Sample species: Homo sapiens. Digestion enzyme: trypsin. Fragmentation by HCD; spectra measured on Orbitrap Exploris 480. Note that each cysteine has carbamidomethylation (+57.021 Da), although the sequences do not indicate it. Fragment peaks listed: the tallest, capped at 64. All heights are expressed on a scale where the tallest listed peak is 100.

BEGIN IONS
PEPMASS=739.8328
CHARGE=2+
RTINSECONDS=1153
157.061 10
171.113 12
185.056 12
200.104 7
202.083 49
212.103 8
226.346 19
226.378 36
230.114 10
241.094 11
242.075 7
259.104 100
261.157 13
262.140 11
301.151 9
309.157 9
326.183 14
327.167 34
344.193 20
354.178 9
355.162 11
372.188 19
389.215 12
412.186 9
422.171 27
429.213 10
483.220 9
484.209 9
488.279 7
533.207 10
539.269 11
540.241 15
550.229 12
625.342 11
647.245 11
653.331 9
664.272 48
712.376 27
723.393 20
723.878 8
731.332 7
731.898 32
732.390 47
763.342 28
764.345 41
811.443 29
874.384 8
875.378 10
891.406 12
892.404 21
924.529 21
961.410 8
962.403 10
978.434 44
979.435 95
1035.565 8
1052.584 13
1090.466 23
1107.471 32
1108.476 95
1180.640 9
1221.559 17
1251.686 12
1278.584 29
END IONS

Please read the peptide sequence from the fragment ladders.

Taking the precursor at m/z 739.8328 with its charge of 2+, we get a neutral mass of 1477.651 Da.

y series read C-terminus first; origin at water plus a proton (19.018):
y2 262.140: +243.122 = a gap that fits D + K, or R + S (order open)
y3 422.171: +160.031 = C(+57.02)
y4 550.229: +128.058 = Q
y5 664.272: +114.043 = N
y6 763.342: +99.070 = V
y7 891.406: +128.064 = Q
y8 978.434: +87.028 = S
y9 1107.471: +129.037 = E
From the last y ion to the whole peptide (MH+): 371.19 = unidentified residues

b ladder, read from the N-terminal end, beginning with a proton (1.007):
b2 202.083: +201.076 = a gap that fits N + S (order open)
b3 259.104: +57.021 = G
b4 372.188: +113.084 = L/I

The steps fix <201.076>GLESQVNQC<243.122>, where a mass stands for residues that they leave open. L stands for leucine or isoleucine, which have the same mass.

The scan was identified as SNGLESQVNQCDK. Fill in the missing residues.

201.076 = SN (calculated 201.075)
243.122 = DK (calculated 243.122)
Calculated mass 1477.647 Da; observed 1477.651 Da.

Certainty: very strong, 99%
Fragment matches:
  185.056 b2-NH3
  202.083 b2
  241.094 b3-H2O
  242.075 b3-NH3
  259.104 b3
  262.140 y2
  344.193 a4
  354.178 b4-H2O
  355.162 b4-NH3
  372.188 b4
  422.171 y3
  429.213 internal-SQVN
  483.220 b5-H2O
  484.209 b5-NH3
  533.207 y4-NH3
  550.229 y4
  647.245 y5-NH3
  664.272 y5
  763.342 y6
  891.406 y7
  961.410 y8-NH3
  978.434 y8
  1107.471 y9